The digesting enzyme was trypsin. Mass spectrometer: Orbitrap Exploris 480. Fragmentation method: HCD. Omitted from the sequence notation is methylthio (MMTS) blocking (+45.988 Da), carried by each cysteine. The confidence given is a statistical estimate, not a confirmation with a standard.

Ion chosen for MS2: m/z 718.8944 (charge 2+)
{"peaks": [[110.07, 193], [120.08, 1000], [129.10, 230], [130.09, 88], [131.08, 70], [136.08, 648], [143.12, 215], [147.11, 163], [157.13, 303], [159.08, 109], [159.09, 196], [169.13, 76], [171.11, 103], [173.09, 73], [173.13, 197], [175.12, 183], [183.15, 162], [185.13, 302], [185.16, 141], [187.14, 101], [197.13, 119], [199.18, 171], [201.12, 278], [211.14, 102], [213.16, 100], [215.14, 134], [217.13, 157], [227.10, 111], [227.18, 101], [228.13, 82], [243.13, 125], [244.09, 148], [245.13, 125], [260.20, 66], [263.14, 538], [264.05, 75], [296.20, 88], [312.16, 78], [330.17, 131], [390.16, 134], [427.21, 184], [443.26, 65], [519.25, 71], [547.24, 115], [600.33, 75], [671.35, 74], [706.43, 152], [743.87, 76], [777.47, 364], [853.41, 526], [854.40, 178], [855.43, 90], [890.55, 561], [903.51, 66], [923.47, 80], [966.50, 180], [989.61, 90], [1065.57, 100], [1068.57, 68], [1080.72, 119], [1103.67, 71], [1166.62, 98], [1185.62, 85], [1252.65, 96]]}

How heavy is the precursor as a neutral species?
A neutral mass of 1435.774 Da follows from (m/z − 1.00728) × 2.

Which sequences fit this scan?
  ALCNVIASLIFAR | 0.99

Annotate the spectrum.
[(120.08, "immonium F"), (890.55, "y8"), (777.47, "y7"), (157.13, "a2"), (185.13, "b2"), (175.12, "y1"), (706.43, "y6"), (547.24, "b5"), (1252.65, "y11"), (989.61, "y9"), (1103.67, "y10")]

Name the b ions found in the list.
b2 and b5.

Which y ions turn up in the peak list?
y1, y6, y7, y8, y9, y10 and y11.

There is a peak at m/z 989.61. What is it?
m/z 989.61, ion y9, the last 9 residues (VIASLIFAR), charge 1+.